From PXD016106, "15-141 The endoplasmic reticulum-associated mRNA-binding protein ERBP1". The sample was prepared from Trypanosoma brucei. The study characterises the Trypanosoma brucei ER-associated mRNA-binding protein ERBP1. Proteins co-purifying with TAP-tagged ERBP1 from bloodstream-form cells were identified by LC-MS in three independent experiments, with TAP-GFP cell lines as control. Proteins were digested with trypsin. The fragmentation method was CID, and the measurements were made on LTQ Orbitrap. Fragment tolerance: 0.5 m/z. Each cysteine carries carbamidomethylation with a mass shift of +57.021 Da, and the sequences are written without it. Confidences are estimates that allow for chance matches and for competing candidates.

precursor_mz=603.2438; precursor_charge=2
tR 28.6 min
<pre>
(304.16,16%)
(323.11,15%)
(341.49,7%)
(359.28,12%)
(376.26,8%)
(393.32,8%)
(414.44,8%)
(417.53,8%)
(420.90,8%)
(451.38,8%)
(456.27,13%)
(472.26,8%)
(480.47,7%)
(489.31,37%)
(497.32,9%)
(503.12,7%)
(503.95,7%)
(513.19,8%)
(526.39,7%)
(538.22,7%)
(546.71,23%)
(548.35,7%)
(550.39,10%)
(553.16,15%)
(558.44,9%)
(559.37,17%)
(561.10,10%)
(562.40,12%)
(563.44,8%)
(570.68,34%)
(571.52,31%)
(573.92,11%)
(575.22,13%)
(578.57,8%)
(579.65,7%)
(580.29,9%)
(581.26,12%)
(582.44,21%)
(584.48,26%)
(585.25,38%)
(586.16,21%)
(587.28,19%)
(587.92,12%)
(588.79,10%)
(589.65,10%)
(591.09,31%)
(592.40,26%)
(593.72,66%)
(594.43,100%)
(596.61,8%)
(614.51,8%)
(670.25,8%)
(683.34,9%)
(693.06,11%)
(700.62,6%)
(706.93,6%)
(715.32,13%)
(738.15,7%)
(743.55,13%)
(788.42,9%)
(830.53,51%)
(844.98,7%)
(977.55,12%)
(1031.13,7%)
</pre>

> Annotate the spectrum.
451.38: y3
614.51: y4
743.55: y5
830.53: y6
977.55: y7
489.31: y7²⁺
376.26: b3
592.40: b5
480.47: y7-H2O²⁺
594.43: prec-H2O²⁺

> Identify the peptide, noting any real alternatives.
IDM(+15.99)SEYM(+15.99)ER
How sure: confident

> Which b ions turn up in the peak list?
b3 and b5.

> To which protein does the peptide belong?
ATP-dependent Clp protease subunit, heat shock protein 78 (HSP78), putative (10C8.315, Q587G1), residues 568 to 576.

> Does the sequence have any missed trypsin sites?
Count: 0.